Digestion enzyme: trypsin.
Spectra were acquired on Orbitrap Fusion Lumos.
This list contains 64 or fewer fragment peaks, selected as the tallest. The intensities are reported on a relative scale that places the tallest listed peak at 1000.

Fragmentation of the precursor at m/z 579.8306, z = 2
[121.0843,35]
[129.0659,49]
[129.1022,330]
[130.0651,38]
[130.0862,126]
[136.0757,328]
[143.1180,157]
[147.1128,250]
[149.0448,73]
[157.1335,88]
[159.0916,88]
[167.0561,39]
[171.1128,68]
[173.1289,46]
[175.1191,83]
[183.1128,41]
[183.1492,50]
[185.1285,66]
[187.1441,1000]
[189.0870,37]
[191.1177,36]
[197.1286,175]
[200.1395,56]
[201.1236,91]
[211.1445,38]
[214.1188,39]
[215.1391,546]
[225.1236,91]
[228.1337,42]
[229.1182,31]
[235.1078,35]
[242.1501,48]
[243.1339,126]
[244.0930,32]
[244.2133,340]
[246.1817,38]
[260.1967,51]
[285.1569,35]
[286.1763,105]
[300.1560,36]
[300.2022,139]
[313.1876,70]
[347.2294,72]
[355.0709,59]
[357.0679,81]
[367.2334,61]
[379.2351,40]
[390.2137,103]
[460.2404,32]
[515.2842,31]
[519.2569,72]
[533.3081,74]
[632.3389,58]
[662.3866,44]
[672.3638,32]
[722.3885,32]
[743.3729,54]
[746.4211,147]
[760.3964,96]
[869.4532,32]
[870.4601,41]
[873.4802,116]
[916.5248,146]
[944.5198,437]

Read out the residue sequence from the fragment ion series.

The uncharged mass of the precursor at m/z 579.8306 (2+) is 1157.647 Da.

y series, C-terminal end first, starting from the mass of water plus a proton (19.018):
y1 147.1128: +128.0950 = K
y3 390.2137: +243.1009 = a gap (could be D + Q, or E + N, or G + W, in either order)
y4 519.2569: +129.0432 = E
y5 632.3389: +113.0820 = L/I
y6 760.3964: +128.0575 = Q
y7 873.4802: +113.0838 = L/I
y8 944.5198: +71.0396 = A
Beyond the last y ion, up to the whole peptide (MH+): 214.13 = a gap (could be L/I + T, in either order)

Reading the b ions from the N-terminus, with a proton (1.007) as the start:
b2 215.1391: +214.1318 = a gap (could be L/I + T, in either order)
b3 286.1763: +71.0372 = A

So far the sequence reads <214.1318>ALQLE<243.1009>K, with masses in place of the unread parts. Any L could be I.

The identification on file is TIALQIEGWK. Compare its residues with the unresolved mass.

TI weighs 214.132, for the gap of 214.1318.
GW weighs 243.101, for the gap of 243.1009.
The whole peptide comes to 1157.644 Da, against 1157.647 measured.

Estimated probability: 99%
Peak annotations: 147.11 = y1, 390.21 = y3, 519.26 = y4, 632.34 = y5, 760.40 = y6, 873.48 = y7, 944.52 = y8, 215.14 = b2, 286.18 = b3, 129.10 = y1-H2O, 130.09 = y1-NH3, 743.37 = y6-NH3, 197.13 = b2-H2O, 187.14 = a2, 157.13 = internal IA-CO, 185.13 = internal IA, 225.12 = internal IE-H2O, 242.15 = internal LQ, 243.13 = internal IE, 300.16 = internal IEG, 313.19 = internal ALQ, 159.09 = imm. W